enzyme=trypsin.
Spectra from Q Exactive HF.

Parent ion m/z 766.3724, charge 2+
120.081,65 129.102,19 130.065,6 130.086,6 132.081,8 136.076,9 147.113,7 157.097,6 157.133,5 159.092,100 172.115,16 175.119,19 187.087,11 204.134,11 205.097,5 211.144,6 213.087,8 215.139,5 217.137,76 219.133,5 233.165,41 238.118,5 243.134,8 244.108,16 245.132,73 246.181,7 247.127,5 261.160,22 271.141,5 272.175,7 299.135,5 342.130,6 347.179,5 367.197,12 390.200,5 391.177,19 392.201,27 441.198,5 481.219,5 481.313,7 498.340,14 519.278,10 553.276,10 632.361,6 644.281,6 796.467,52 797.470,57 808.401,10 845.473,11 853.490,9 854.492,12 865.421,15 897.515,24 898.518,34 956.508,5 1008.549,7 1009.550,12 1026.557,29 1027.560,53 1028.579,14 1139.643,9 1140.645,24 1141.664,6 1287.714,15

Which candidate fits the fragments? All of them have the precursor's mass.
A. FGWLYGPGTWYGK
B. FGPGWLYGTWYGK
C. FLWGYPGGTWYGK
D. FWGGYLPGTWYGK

Candidate A. Match counts for b and y ions: 8 for A, 5 for B, 6 for C and 6 for D.

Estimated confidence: 0.99
Assigned peaks: 147.11 is y1 +K | 204.13 is y2 +G | 367.20 is y3 +Y | 553.28 is y4 +W | 808.40 is y7 +PGT | 865.42 is y8 +G | 205.10 is b2 +FG | 391.18 is b3 +W | 129.10 is y1-H2O | 130.09 is y1-NH3 | 187.09 is b2-H2O | 120.08 is Imm-F | 136.08 is Imm-Y | 159.09 is Imm-W
Further peaks fit a co-eluting peptide: MLFIETPSNPLLR (2+, m/z 765.92): 175.12 is y1 | 245.13 is b2 | 392.20 is b3 | 498.34 is y4 | 796.47 is y7 | 897.52 is y8 | 1026.56 is y9 | 1139.64 is y10